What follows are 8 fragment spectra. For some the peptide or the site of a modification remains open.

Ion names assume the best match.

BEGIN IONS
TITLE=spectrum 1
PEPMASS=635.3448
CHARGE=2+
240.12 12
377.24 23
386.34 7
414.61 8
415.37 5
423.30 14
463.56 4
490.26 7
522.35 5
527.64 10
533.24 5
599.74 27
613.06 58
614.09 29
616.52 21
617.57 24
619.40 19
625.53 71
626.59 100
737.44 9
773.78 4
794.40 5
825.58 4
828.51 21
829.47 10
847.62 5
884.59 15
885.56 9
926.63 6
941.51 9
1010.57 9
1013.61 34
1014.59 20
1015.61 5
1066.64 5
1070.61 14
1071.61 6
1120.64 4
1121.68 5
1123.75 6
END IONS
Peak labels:
mz,ion
626.59,precursor-H2O²⁺
1013.61,y8
616.52,b5-H2O
1014.59,y8 13C
619.40,y5-NH3
884.59,y7
423.30,y3
240.12,b2-NH3
885.56,y7 13C
1010.57,b8
737.44,y6
386.34,b3
1123.75,b9
847.62,b7
533.24,b4
522.35,y4
Best candidate: AK[+57.0215]EFTNVYIK
Confidence: low, 45%
Runners-up: [+57.0215]-AKEFTNVYIK (very low, 20%); AKE[+57.0215]FTNVYIK (very low, 10%)
The doubt is over which residue is modified.

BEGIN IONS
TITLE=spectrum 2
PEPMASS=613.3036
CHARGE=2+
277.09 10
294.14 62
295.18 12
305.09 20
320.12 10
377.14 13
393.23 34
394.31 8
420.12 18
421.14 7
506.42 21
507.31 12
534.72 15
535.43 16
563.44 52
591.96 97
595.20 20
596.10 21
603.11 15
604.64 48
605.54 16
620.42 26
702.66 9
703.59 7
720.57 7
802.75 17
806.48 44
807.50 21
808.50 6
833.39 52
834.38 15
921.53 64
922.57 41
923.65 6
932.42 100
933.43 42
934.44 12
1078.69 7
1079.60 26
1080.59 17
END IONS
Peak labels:
mz,ion
932.42,b8
921.53,y7
294.14,y2
563.44,y9²⁺
833.39,b7
604.64,precursor-H2O²⁺
806.48,y6
933.43,b8 13C
922.57,y7 13C
393.23,y3
1079.60,b9
620.42,y5
506.42,y4
807.50,y6 13C
305.09,b3
420.12,b4
1080.59,b9 13C
834.38,b7 13C
534.72,y8²⁺
277.09,a3 or y2-NH3
394.31,y3 13C
421.14,b4 13C
Best candidate: [+43.0058]-GGFDWNLVFK
Confidence: high, 90%
PTMs: carbamylation on the N-terminus
Precursor error: -0.1 ppm

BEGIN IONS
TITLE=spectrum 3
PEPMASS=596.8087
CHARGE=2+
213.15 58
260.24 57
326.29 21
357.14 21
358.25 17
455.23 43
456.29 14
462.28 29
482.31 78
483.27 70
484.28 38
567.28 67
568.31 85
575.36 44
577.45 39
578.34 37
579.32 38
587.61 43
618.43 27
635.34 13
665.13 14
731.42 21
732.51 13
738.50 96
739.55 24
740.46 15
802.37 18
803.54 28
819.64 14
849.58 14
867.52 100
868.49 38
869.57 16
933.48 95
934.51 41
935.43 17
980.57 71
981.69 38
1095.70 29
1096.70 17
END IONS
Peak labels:
mz,ion
867.52,y7
738.50,y6
933.48,b8
980.57,y8
213.15,b2
260.24,y2
575.36,y5
455.23,b4
587.61,precursor-H2O²⁺
934.51,b8 13C
868.49,y7 13C
981.69,y8 13C
462.28,y4
1095.70,y9
618.43,b5
739.55,y6 13C
731.42,b6
326.29,b3
1096.70,y9 13C
849.58,y7-H2O
456.29,b4 13C
Best candidate: PDIEYLSDLK
Confidence: low, 50%
Runners-up: PDIEYLSDIK (low, 50%)
Mass alone cannot separate the I and L versions.

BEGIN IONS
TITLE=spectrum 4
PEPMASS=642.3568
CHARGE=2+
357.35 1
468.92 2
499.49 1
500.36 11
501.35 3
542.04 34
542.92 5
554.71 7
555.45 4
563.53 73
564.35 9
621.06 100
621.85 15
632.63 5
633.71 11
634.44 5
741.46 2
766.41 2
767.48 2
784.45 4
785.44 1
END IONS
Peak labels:
mz,ion
542.04,y11²⁺
500.36,y4
784.45,b9
501.35,y4 13C
766.41,b9-H2O
785.44,b9 13C
Best candidate: [+43.0058]-SAPGGGSKVPQKK
Confidence: very low, 20%
Runners-up: SAPGGGSK[+43.0058]VPQKK (very low, 15%)
The doubt is over which residue is modified.

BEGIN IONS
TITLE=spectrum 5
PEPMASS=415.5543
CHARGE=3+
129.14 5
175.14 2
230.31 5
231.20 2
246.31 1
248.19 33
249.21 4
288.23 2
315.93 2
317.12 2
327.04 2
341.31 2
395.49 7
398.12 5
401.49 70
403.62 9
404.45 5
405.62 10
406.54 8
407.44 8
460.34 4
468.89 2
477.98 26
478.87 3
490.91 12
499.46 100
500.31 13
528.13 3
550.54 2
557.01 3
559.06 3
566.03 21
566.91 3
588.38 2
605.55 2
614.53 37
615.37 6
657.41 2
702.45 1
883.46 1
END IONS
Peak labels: nothing assigned
Best candidate: no peptide assigned

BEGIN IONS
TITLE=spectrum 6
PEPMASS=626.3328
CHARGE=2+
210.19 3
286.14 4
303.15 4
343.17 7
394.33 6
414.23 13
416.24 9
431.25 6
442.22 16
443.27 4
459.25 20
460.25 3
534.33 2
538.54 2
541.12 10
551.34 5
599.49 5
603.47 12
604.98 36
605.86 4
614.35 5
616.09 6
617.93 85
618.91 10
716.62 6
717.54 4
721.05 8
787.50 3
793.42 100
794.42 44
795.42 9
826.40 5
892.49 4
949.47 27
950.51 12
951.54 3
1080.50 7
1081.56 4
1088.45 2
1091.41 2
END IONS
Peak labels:
mz,ion
793.42,y6
794.42,y6 13C
949.47,y8
459.25,b4
442.22,b4-NH3
950.51,y8 13C
541.12,y9²⁺
1080.50,y9
343.17,b3-NH3
431.25,a4
1081.56,y9 13C
443.27,b4-NH3 13C
892.49,y7
286.14,b2-NH3
303.15,b2
460.25,b4 13C
1088.45,b9-NH3
Best candidate: [+43.0058]-KMGVPYC[+57.0215]IIK
Confidence: very low, 25%
Runners-up: K[+43.0058]MGVPYC[+57.0215]IIK (very low, 15%)
The doubt is over which residue is modified.

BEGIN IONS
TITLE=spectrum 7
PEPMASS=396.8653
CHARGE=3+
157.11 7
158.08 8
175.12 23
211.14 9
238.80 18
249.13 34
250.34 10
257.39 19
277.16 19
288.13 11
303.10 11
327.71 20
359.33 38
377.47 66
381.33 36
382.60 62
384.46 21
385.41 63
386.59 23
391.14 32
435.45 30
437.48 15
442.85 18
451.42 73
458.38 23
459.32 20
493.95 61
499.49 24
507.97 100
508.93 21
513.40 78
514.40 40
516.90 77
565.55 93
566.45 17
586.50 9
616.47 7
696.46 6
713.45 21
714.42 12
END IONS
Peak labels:
mz,ion
513.40,y5
377.47,b7-H2O²⁺
493.95,y9²⁺
359.33,y3
175.12,y1
458.38,b4 or b9²⁺
257.39,y5²⁺
158.08,y1-NH3
157.11,y1-H2O
Best candidate: EAKETDPGSPR via the M+2 peak
Confidence: moderate, 70%

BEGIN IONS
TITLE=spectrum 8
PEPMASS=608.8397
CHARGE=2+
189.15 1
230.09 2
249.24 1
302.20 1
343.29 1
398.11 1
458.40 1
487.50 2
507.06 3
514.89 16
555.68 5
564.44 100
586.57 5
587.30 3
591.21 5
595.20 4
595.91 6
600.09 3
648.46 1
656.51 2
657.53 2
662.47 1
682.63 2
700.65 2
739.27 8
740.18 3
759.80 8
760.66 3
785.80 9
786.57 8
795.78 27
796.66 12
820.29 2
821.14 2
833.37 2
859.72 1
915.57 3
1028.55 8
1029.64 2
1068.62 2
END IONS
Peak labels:
mz,ion
564.44,b11²⁺
514.89,b10²⁺
1028.55,b10
915.57,b9
1029.64,b10 13C
189.15,y2
302.20,y3
Best candidate: [+43.0058]-IKSVGGAC[+57.0215]VLVA
Confidence: very low, 35%

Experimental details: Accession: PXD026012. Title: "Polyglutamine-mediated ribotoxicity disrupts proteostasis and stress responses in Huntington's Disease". The study covers Homo sapiens and Mus musculus. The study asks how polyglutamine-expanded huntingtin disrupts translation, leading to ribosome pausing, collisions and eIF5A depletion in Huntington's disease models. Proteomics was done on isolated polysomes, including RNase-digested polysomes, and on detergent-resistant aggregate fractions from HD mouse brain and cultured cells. Proteolysis: trypsin. Low-resolution MS/MS; allow 0.5 m/z on fragment masses.